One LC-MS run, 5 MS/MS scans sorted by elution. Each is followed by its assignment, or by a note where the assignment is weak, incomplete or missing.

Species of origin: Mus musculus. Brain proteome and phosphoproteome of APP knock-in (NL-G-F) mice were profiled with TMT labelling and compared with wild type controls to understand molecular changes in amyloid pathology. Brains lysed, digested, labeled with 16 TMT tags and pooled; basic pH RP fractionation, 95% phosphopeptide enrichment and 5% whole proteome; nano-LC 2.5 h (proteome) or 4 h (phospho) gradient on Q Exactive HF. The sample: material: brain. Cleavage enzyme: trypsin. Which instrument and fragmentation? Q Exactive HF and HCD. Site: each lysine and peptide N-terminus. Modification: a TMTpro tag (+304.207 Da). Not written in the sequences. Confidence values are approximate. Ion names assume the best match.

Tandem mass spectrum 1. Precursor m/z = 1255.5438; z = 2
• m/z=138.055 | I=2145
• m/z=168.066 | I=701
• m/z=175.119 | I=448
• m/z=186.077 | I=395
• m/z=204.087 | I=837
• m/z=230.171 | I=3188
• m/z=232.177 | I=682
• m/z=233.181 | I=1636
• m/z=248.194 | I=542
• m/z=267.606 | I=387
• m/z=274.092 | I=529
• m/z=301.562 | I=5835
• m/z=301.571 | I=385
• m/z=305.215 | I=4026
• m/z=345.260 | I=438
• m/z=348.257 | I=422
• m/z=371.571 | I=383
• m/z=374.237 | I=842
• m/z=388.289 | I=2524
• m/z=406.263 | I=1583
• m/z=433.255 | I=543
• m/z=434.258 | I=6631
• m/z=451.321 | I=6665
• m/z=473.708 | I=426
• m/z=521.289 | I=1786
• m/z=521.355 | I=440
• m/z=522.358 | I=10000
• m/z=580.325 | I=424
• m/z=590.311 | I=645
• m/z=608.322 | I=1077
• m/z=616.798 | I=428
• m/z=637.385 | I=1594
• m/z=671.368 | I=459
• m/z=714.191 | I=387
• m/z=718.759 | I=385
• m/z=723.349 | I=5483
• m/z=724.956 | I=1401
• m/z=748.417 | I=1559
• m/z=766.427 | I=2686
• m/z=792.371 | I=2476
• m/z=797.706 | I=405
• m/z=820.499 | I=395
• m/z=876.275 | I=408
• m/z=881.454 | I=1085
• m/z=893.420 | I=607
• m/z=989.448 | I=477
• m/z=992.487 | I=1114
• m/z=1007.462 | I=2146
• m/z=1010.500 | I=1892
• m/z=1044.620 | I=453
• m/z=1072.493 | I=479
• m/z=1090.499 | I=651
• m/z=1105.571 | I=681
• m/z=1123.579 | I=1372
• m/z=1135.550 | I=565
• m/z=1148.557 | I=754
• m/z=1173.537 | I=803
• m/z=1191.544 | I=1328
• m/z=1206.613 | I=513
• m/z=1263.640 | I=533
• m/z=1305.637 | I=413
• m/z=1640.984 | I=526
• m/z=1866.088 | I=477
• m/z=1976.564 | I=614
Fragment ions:
mz,ion
451.321,y1
522.358,y2
637.385,y3
766.427,y4
881.454,y5
1010.500,y6
1123.579,y7
434.258,b1
521.289,b2
608.322,b3
723.349,b4
748.417,y4-H2O
992.487,y6-H2O
1105.571,y7-H2O
1206.613,y8-H3PO4
590.311,b3-H2O
792.371,b5-H3PO4
893.420,b6-H3PO4
1007.462,b7-H3PO4
406.263,a1
580.325,a3
305.215,intact tag
Proposed sequence: ESSDS[Phospho]TNTT[Phospho]IEDEDAK
Confidence in the match: about even
Runners-up: ESSDST[Phospho]NTT[Phospho]IEDEDAK - less likely; ESSDSTNT[Phospho]T[Phospho]IEDEDAK - less likely; ESSDS[Phospho]TNT[Phospho]TIEDEDAK - less likely
These differ only in where the modification sits.

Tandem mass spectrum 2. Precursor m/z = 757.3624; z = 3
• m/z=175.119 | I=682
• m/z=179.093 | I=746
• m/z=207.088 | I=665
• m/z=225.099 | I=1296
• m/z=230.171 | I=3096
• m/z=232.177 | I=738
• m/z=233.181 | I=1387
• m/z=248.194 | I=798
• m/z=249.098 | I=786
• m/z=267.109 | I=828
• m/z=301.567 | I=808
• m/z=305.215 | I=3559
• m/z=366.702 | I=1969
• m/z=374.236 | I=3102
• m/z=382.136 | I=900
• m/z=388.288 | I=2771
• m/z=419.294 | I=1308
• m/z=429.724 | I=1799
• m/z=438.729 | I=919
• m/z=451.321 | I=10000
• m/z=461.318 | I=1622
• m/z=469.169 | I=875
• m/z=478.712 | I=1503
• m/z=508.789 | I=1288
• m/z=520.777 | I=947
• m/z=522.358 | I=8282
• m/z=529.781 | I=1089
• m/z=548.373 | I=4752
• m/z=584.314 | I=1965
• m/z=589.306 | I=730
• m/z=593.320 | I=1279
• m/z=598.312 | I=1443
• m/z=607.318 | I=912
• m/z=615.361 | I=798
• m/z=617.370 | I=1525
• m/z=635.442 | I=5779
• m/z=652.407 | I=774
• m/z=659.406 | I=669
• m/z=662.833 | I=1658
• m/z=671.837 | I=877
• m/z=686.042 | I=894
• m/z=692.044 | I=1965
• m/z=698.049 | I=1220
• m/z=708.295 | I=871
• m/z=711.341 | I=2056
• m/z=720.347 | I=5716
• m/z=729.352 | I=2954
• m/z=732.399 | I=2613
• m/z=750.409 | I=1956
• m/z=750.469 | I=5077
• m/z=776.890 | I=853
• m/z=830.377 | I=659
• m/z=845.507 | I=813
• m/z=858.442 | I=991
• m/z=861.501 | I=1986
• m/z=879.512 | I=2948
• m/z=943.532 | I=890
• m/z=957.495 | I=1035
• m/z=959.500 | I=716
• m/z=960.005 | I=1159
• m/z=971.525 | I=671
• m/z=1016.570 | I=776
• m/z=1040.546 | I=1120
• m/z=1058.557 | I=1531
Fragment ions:
mz,ion
451.321,y1
522.358,y2
635.442,y3
750.469,y4
879.512,y5
1016.570,y6
508.789,y6++
461.318,b1
830.377,b4
861.501,y5-H2O
617.370,b3-H3PO4
732.399,b4-H3PO4
366.702,b4-H3PO4++
478.712,b6-H3PO4++
382.136,int HED
469.169,int SHED
305.215,intact tag
Proposed sequence: RSS[Phospho]DGS[Phospho]LSHEDLAK
Confidence in the match: about even
Runners-up: RS[Phospho]SDGS[Phospho]LSHEDLAK - less likely; RSS[Phospho]DGSLS[Phospho]HEDLAK - less likely; RS[Phospho]SDGSLS[Phospho]HEDLAK - less likely
These differ only in where the modification sits.

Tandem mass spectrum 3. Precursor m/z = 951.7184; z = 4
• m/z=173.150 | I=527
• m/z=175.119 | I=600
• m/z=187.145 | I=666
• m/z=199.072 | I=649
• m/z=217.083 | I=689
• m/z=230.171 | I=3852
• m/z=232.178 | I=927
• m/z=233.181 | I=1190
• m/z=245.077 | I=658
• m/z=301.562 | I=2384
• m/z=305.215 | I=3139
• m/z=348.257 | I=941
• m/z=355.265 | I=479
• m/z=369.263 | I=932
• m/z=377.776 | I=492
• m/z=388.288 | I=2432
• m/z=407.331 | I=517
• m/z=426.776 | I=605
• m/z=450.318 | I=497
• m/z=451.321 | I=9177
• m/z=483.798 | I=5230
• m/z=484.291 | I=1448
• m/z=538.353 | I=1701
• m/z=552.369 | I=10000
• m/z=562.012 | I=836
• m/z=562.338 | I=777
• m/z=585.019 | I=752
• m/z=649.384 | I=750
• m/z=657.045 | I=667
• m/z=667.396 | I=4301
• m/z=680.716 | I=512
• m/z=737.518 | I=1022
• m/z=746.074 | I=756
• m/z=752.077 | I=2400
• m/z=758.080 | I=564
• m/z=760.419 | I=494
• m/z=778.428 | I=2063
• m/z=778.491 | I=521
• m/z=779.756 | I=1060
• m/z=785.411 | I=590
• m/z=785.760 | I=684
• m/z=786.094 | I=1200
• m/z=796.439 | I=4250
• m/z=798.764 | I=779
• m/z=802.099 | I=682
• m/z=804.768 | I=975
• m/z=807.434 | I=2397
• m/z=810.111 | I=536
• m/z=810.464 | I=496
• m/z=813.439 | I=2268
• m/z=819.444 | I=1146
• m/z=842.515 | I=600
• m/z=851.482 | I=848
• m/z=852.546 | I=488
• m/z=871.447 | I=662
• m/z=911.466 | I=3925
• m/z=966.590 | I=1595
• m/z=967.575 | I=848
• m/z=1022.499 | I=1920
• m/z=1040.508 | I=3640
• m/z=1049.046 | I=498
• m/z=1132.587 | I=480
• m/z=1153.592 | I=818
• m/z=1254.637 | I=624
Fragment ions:
mz,ion
451.321,y1
552.369,y2
667.396,y3
796.439,y4
911.466,y5
1040.508,y6
1153.592,y7
1254.637,y8
737.518,b1
369.263,b1++
966.590,b3
483.798,b3++
842.515,b7++
562.012,b7+++
649.384,y3-H2O
778.428,y4-H2O
1022.499,y6-H2O
199.072,int ES-H2O
217.083,int ES
245.077,int ED
305.215,intact tag
Proposed sequence: KNDGVKESS[Phospho]ES[Phospho]TNTTIEDEDTK
Confidence in the match: less likely
Runners-up: KNDGVKES[Phospho]S[Phospho]ESTNTTIEDEDTK - less likely; KNDGVKES[Phospho]SES[Phospho]TNTTIEDEDTK - less likely; KNDGVKESSES[Phospho]T[Phospho]NTTIEDEDTK - less likely
These differ only in where the modification sits.

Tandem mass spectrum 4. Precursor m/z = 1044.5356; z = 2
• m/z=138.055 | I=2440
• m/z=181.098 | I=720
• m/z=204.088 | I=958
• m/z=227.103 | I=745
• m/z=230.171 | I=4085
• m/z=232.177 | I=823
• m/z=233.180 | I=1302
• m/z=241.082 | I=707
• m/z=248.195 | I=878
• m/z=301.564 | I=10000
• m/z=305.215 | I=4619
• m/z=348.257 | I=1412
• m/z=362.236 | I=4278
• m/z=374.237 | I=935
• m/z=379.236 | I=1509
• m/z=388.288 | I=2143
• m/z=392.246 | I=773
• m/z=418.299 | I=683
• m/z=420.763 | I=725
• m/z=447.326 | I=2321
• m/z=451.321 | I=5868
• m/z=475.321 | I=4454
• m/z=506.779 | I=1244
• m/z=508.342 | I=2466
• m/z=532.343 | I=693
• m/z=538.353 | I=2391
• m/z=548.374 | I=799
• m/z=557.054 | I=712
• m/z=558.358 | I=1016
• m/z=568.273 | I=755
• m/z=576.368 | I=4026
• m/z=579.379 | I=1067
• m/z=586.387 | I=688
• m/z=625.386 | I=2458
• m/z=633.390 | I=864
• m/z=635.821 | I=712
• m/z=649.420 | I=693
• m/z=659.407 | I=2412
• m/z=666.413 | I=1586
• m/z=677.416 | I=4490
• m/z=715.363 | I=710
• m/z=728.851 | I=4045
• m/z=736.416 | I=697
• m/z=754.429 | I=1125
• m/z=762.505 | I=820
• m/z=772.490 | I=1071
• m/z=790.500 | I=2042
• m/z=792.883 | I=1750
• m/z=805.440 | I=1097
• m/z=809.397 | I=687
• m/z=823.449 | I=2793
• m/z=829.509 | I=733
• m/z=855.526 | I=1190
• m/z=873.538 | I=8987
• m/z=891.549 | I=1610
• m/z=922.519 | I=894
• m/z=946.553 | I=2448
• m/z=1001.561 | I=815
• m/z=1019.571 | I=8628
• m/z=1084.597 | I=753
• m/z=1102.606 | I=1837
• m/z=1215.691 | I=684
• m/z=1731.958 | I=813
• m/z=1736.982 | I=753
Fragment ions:
mz,ion
451.321,y1
538.353,y2
625.386,y3
754.429,y4
362.236,b1
475.321,b2
576.368,b3
677.416,b4
790.500,b5
736.416,y4-H2O
823.449,y5-H3PO4
922.519,y6-H3PO4
1019.571,y7-H3PO4
558.358,b3-H2O
659.407,b4-H2O
772.490,b5-H2O
873.538,b6-H3PO4
447.326,a2
548.374,a3
649.420,a4
762.505,a5
305.215,intact tag
Proposed sequence: GLTTLT[Phospho]PVS[Phospho]ESSK
Confidence in the match: almost certain

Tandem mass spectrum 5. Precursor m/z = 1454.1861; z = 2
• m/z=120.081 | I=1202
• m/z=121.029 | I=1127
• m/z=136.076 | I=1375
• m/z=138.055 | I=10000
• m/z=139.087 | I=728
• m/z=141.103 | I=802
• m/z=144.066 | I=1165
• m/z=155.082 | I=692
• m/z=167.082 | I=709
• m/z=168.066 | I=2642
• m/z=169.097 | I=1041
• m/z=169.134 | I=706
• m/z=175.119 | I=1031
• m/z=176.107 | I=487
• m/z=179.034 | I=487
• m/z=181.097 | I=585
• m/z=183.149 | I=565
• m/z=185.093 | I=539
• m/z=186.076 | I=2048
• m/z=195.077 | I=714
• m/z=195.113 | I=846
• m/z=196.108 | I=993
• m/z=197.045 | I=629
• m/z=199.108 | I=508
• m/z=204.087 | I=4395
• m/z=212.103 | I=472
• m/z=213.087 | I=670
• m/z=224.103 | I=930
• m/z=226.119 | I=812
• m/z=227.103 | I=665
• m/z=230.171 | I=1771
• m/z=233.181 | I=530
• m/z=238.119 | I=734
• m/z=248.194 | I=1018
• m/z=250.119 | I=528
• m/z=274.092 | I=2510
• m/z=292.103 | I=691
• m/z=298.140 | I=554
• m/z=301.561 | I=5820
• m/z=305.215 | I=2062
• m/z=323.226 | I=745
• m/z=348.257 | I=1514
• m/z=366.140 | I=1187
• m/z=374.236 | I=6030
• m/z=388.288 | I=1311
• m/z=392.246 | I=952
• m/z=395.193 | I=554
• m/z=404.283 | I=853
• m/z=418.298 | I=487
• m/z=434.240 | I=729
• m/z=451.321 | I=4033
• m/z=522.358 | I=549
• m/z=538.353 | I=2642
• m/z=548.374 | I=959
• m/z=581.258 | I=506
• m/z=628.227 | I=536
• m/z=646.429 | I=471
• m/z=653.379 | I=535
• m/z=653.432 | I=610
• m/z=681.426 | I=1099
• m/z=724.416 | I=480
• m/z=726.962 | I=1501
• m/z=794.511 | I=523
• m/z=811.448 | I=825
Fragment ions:
mz,ion
451.321,y1
538.353,y2
653.379,y3
724.416,y4
811.448,y5
681.426,b4-H3PO4
794.511,b5-H3PO4
120.081,F immonium
136.076,Y immonium
305.215,intact tag
Proposed sequence: S[Phospho]PPLLGSES[Phospho]PYEDFLSADSK
Confidence in the match: about even
Runners-up: S[Phospho]PPLLGS[Phospho]ESPYEDFLSADSK - less likely; S[Phospho]PPLLGSESPY[Phospho]EDFLSADSK - less likely
These differ only in where the modification sits.